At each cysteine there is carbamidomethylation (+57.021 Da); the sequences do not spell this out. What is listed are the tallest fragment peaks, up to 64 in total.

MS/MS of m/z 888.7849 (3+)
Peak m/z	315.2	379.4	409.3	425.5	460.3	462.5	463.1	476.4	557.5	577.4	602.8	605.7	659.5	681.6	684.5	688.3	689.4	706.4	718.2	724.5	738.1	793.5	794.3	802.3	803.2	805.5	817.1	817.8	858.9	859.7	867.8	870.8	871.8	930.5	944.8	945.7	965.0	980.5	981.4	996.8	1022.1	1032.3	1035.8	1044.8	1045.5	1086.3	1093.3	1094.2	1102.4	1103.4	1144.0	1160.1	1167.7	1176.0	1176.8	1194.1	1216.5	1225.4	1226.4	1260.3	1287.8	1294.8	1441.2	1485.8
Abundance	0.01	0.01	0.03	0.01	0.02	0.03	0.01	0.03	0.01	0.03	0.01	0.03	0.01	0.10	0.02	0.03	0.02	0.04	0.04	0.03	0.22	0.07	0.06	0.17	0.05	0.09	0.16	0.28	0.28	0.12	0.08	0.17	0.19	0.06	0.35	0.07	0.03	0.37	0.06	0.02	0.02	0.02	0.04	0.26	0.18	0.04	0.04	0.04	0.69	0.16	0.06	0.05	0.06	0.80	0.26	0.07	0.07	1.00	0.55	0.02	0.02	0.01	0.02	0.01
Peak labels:
| m/z | ion |
|---|---|
| 315.2 | b3 |
| 476.4 | y4 |
| 577.4 | b5 |
| 681.6 | y12++ |
| 688.3 | b6-H2O |
| 706.4 | b6 |
| 738.1 | y13++ |
| 802.3 | y14++ |
| 805.5 | y7 |
| 817.1 | y22+++ |
| 858.9 | y15++ |
| 870.8 | b16-H2O++ |
| 871.8 | b16-NH3++ |
| 930.5 | b17++ |
| 944.8 | y17++ |
| 965.0 | b18-H2O++ |
| 980.5 | y18++ |
| 1044.8 | y19++ |
| 1102.4 | y20++ |
| 1176.0 | y21++ |
| 1225.4 | y22++ |
Ranking:
#1 SQVM[Oxidation]DEATALQLREGLTSIEEVTK (prob. 99%)
PTMs: oxidation on M4
Formula: C111H190N30O43S
Theoretical neutral mass: 2663.3324 Da
Precursor error: +0.2 ppm
Bonds covered: 12 of 23
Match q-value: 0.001
From protein: Plectin (PLEC, Q15149)
Position in protein: 4037-4060
Taxon: Homo sapiens
Precursor neutral mass: 2663.333 Da

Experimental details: Biological source: Homo sapiens. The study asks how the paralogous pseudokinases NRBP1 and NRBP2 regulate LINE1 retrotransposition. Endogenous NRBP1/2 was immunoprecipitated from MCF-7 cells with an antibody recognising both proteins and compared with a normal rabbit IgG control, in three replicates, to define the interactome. Experimental condition: strain: MCF-7; material: cells; extract: immunoprecipitate, in-gel trypsin digest. The proteins underwent trypsin digestion. Fragment masses are of low resolution, good to about 0.5 m/z.